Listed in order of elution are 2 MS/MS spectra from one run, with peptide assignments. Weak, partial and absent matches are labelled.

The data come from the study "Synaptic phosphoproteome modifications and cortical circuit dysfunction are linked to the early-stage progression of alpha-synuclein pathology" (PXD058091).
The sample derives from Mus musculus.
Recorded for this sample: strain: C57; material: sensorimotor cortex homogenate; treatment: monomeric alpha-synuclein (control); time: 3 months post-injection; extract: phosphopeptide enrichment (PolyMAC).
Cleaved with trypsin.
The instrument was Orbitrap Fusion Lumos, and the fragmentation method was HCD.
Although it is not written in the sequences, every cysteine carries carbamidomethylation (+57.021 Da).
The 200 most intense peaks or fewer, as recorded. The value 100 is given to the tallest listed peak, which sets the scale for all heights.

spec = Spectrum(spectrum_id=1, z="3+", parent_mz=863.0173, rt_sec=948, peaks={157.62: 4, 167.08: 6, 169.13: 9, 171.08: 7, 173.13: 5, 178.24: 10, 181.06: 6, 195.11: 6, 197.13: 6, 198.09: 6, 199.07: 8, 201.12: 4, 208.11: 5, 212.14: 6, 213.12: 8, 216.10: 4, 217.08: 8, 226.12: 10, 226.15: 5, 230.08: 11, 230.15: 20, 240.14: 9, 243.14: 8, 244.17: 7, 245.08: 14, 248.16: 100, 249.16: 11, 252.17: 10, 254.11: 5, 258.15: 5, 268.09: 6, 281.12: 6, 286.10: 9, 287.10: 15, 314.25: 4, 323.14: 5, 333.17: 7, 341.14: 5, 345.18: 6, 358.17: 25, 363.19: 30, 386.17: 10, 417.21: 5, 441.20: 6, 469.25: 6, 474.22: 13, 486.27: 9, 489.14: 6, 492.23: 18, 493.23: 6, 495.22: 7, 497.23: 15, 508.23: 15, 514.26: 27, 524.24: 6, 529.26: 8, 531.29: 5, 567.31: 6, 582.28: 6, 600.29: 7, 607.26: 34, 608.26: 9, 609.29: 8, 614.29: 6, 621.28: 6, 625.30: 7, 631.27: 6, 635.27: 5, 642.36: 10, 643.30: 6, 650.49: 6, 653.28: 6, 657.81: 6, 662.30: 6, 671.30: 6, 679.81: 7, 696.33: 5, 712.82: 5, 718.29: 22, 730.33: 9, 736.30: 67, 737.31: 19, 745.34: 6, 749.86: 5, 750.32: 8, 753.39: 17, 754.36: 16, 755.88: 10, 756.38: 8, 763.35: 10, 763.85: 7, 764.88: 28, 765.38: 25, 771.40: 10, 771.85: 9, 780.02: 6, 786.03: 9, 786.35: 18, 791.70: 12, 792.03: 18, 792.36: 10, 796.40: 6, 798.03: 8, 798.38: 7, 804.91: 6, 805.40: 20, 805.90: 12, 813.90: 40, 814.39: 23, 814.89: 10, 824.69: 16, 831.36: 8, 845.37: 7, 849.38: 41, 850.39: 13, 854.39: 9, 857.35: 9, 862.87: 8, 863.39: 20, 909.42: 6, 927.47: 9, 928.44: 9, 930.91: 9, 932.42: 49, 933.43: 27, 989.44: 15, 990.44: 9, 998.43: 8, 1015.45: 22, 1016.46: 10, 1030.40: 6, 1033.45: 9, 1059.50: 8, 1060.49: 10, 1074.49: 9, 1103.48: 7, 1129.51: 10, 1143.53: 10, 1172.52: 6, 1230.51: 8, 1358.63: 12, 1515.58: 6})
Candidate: KNDGVKESSES[Phospho]TNTT[Phospho]IEDEDTK, probability 50%; alternatively KNDGVKESSEST[Phospho]NTT[Phospho]IEDEDTK, probability 30%; alternatively KNDGVKESS[Phospho]ESTNTT[Phospho]IEDEDTK, probability 5%
Too few site-determining ions to place the modification firmly.
Ions assigned (first sequence): 171.08 [b3-NH3++] | 198.09 [int. TN-H2O] | 199.07 [int. ES-H2O] | 216.10 [int. TN] | 217.08 [int. ES] | 226.12 [b2-NH3] | 230.08 [int. ND] | 230.15 [y2-H2O] | 240.14 [int. KE-H2O] | 243.14 [b2] | 245.08 [int. ED] | 248.16 [y2] | 249.16 [y2 iso1] | 258.15 [int. KE] | 287.10 [int. NDG] | 341.14 [b3-NH3] | 345.18 [y3-H2O] | 358.17 [b3] | 363.19 [y3] | 386.17 [int. NDGV] | 474.22 [y4-H2O] | 486.27 [a5] | 489.14 [int. EDED] | 492.23 [y4] | 493.23 [y4 iso1] | 497.23 [b5-NH3] | 514.26 [b5] | 607.26 [y5] | 608.26 [y5 iso1] | 642.36 [b6] | 679.81 [b13-H3PO4++] | 718.29 [y6-H2O] | 736.30 [y6] | 737.31 [y6 iso1] | 753.39 [b7-H2O] | 771.40 [b7] | 849.38 [y7] | 850.39 [y7 iso1] | 928.44 [b9-NH3] | 932.42 [y8-H3PO4] | 933.43 [y8-H3PO4 iso1] | 1030.40 [y8] | 1143.53 [b11-H3PO4] | 1358.63 [b13-H3PO4]

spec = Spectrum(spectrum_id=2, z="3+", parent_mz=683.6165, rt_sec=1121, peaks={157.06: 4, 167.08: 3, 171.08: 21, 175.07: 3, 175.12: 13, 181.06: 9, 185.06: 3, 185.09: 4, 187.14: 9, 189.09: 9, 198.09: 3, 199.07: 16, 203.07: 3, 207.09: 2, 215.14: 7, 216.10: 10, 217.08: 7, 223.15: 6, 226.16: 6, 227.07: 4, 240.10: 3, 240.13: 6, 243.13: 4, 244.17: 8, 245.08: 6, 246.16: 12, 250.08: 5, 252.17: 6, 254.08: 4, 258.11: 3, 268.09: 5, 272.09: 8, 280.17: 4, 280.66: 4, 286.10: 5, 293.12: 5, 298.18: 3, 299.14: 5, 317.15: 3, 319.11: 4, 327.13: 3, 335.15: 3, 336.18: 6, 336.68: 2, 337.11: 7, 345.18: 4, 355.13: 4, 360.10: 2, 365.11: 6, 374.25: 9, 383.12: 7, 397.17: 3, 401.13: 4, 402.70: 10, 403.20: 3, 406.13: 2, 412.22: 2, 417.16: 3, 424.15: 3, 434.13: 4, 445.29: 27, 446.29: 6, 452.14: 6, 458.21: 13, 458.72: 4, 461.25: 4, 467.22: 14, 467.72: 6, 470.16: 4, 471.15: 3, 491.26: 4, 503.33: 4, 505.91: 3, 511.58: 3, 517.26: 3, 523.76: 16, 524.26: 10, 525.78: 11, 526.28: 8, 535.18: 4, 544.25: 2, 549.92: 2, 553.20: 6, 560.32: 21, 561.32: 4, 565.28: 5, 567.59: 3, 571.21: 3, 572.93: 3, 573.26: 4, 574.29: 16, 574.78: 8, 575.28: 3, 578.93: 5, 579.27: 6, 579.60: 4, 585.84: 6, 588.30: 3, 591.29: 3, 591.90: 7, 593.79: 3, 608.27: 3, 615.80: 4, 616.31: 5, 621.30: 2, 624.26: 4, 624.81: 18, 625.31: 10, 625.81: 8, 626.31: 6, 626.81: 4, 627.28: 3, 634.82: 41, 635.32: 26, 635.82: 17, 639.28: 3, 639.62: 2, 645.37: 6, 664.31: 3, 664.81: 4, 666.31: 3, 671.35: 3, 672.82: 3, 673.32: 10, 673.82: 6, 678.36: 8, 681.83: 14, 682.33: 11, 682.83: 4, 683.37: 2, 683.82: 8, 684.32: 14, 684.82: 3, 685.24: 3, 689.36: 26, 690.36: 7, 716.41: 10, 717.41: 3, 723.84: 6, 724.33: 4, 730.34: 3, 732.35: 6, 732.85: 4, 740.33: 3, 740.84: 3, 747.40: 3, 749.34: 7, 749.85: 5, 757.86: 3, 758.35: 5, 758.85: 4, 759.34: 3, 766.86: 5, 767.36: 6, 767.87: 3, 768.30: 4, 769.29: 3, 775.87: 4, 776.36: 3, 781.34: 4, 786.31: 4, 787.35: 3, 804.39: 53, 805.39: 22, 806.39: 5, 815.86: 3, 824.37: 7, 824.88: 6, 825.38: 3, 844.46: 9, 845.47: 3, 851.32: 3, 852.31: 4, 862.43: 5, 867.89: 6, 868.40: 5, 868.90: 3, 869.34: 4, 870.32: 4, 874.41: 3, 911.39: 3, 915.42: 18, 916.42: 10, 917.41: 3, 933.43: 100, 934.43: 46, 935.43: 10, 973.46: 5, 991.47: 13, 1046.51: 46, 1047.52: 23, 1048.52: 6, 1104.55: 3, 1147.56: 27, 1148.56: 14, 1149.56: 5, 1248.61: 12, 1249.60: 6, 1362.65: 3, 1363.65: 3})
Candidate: ESSDS[Phospho]TNTTIEDEDAKAR, probability 85%; alternatively ESS[Phospho]DSTNTTIEDEDAKAR, probability 10%
Too few site-determining ions to place the modification firmly.
Ions assigned (first sequence): 157.06 [int. SS-H2O] | 175.07 [int. SS] | 175.12 [y1] | 185.06 [int. SD-H2O] | 187.14 [int. TI-CO] | 189.09 [a2] | 198.09 [int. TN-H2O] | 199.07 [b2-H2O] | 203.07 [int. SD] | 215.14 [int. TI] | 216.10 [int. TN] | 217.08 [b2] | 223.15 [y4++] | 227.07 [int. ED-H2O] | 243.13 [int. IE] | 245.08 [int. ED] | 246.16 [y2] | 280.66 [y5++] | 286.10 [b3-H2O] | 299.14 [int. TNT-H2O] | 317.15 [int. TNT] | 336.18 [y6-H2O++] | 336.68 [y6-H2O++ iso1] | 345.18 [y6++] | 360.10 [int. DED] | 374.25 [y3] | 401.13 [b4-H2O] | 402.70 [y7++] | 403.20 [y7++ iso1] | 445.29 [y4] | 446.29 [y4 iso1] | 458.21 [y8-H2O++] | 458.72 [y8-H2O++ iso1] | 467.22 [y8++] | 467.72 [y8++ iso1] | 523.76 [y9++] | 524.26 [y9++ iso1] | 560.32 [y5] | 561.32 [y5 iso1] | 565.28 [y10-H2O++] | 574.29 [y10++] | 574.78 [y10++ iso1] | 575.28 [y10++ iso2] | 615.80 [y11-H2O++] | 616.31 [y11-H2O++ iso1] | 624.81 [y11++] | 625.31 [y11++ iso1] | 625.81 [y11++ iso2] | 626.31 [y11++ iso3] | 671.35 [y6-H2O] | 672.82 [y12-H2O++] | 673.32 [y12-NH3++] | 673.82 [y12-NH3++ iso1] | 681.83 [y12++] | 682.33 [y12++ iso1] | 682.83 [y12++ iso2] | 689.36 [y6] | 690.36 [y6 iso1] | 723.84 [y13-NH3++] | 732.35 [y13++] | 732.85 [y13++ iso1] | 766.86 [y14-H3PO4++] | 804.39 [y7] | 805.39 [y7 iso1] | 806.39 [y7 iso2] | 824.37 [y15-H3PO4++] | 824.88 [y15-H3PO4++ iso1] | 825.38 [y15-H3PO4++ iso2] | 867.89 [y16-H3PO4++] | 868.40 [y16-H3PO4++ iso1] | 868.90 [y16-H3PO4++ iso2] | 915.42 [y8-H2O] | 916.42 [y8-H2O iso1] | 933.43 [y8] | 934.43 [y8 iso1] | 935.43 [y8 iso2] | 1046.51 [y9] | 1047.52 [y9 iso1] | 1048.52 [y9 iso2] | 1147.56 [y10] | 1148.56 [y10 iso1] | 1149.56 [y10 iso2] | 1248.61 [y11] | 1249.60 [y11 iso1] | 1362.65 [y12] | 1363.65 [y12 iso1]